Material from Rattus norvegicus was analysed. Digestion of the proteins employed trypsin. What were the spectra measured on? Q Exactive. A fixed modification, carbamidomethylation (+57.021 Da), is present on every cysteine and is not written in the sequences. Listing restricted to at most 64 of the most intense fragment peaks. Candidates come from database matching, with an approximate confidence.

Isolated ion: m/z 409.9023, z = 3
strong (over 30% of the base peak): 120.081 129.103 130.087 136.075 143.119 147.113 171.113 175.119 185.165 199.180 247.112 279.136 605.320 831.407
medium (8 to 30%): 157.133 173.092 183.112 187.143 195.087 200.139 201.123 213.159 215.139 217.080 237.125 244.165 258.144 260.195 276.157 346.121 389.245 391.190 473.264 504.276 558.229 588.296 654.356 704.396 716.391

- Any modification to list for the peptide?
  None.

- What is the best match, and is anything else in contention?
  AVLIDKDQTPK
Probability: 0.99

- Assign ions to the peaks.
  {"a2": 143.119, "y1-18": 129.103, "y1": 147.113, "y1-17": 130.087, "y7": 831.407, "b2": 171.113, "y2": 244.165, "y6": 716.391, "y4": 473.264, "y5": 588.296}

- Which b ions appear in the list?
  b2.